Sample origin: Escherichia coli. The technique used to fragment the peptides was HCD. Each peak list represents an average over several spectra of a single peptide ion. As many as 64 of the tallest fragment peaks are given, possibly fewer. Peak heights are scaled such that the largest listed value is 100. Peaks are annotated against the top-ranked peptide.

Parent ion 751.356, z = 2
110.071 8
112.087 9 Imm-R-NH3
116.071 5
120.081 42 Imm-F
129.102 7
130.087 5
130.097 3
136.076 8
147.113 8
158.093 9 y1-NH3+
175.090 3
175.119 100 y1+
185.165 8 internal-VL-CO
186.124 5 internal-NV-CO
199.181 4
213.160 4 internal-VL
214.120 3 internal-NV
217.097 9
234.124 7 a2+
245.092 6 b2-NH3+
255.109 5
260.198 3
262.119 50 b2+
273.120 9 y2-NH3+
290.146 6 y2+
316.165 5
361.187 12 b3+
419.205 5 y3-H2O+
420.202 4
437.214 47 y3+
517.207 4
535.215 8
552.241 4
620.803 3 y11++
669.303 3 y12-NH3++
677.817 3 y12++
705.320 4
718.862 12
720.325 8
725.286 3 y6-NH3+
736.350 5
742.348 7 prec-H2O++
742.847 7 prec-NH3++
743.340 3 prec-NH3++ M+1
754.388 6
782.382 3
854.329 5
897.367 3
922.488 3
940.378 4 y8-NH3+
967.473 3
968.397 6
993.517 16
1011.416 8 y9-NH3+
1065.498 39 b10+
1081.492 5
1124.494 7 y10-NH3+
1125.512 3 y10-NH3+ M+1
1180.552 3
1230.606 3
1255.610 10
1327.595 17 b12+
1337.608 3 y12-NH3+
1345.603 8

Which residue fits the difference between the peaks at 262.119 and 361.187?
The gap amounts to 99.068; the matching residue is valine (V) at residue mass 99.068.

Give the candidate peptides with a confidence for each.
FNVLASQPADFDR, carrying a sodium ion in place of a proton (+21.982 Da) at an undetermined site 99%